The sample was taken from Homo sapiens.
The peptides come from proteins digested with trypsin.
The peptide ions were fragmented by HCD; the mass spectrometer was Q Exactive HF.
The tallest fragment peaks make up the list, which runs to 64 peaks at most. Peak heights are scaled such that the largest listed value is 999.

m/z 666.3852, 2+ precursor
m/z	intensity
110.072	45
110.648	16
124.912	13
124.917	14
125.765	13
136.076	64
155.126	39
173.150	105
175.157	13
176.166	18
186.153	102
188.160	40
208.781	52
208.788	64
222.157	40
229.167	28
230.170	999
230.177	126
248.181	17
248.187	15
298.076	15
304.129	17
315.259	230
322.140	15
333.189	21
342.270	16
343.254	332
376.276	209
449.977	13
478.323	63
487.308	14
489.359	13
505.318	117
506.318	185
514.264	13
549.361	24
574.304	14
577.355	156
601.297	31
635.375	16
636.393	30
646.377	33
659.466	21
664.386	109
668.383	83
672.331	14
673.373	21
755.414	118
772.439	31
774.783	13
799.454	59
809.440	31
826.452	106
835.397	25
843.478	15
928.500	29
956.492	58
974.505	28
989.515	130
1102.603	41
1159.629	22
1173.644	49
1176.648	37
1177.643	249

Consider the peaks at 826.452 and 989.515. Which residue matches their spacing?
Delta = 163.063; match: tyrosine (Y) (residue mass 163.063).

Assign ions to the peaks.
{"376.276": "y1+", "505.318": "y2+", "668.383": "y3+", "755.414": "y4+", "826.452": "y5+", "989.515": "y6+", "343.254": "b1+", "506.318": "b2+", "577.355": "b3+", "664.386": "b4+", "956.492": "b6+", "487.308": "y2-H2O+", "646.377": "b4-H2O+", "809.440": "b5-H2O+", "315.259": "a1+", "478.323": "a2+", "549.361": "a3+", "636.393": "a4+", "928.500": "a6+", "304.129": "internal YAS-H2O", "322.140": "internal YAS", "136.076": "immonium Y", "230.170": "intact tag"}

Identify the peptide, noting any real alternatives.
(tmt)-LYASYEK(tmt) (0.99)

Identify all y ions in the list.
y1, y2, y3, y4, y5 and y6.

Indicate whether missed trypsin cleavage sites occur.
None present.

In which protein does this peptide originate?
Ribonucleoside-diphosphate reductase large subunit (RRM1, P23921), residues 370 to 376.